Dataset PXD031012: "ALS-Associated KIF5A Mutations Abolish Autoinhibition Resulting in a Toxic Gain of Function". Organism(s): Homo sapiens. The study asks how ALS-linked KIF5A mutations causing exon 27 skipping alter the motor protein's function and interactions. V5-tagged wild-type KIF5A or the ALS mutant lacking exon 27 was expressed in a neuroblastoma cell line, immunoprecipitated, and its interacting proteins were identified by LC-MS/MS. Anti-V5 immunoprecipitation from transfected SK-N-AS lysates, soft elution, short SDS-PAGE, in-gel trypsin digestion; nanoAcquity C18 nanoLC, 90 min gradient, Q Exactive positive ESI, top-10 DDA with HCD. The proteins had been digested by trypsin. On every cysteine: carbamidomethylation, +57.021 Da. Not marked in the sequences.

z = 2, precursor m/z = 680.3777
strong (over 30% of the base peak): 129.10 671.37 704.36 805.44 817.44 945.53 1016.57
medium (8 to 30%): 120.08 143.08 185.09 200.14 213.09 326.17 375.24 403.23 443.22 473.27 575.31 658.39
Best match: ETIAKLEAELSR (prob. 0.99)
PTMs: none
Molecular formula: C58H102N16O21
Monoisotopic mass: 1358.7405 Da
Mass error: +0.2 ppm
Cleavages seen: 6 of 11
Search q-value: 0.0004
Organism: Homo sapiens
Neutral mass: 1358.741 Da
Residues whose order the peaks leave open: E1-I3, A8-E9, L10-R12
Fragment ions:
817.44 y(7)
704.36 y(6)
945.53 y(8)
1016.57 y(9)
671.37 prec-H2O++
326.17 b(3)-H2O
575.31 y(5)
213.09 b(2)-H2O
473.27 y(8)++
375.24 y(3)
200.14 int AK